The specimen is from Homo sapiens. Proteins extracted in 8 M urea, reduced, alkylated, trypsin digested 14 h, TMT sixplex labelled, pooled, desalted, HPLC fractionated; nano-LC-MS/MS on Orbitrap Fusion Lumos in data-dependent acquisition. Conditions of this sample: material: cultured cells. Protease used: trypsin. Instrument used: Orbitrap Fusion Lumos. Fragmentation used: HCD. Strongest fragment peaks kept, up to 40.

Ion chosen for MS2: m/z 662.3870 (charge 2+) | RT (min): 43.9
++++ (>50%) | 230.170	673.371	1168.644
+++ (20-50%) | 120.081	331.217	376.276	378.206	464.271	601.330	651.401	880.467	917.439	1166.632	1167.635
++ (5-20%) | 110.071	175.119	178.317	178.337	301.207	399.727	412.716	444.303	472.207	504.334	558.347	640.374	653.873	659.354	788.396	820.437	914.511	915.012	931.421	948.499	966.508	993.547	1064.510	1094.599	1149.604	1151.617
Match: [TMT6plex]-TLNDFQK[TMT6plex]
Confidence in the match: very strong, 99%
Modifications: a TMT 6/10/11-plex tag on the N-terminus and a TMT 6/10/11-plex tag on K7
Theoretical neutral mass: 1322.7600 Da
Intensity explained: 43%
Precursor neutral mass: 1322.759 Da
Stretches of unproven order: none
Assigned peaks: {"120.08": "immonium F", "230.17": "tag ion", "331.22": "b1", "376.28": "y1", "444.30": "b2", "504.33": "y2", "558.35": "b3", "651.40": "y3", "653.87": "precursor-NH3^2", "673.37": "b4", "820.44": "b5", "880.47": "y5", "948.50": "b6", "993.55": "y6"}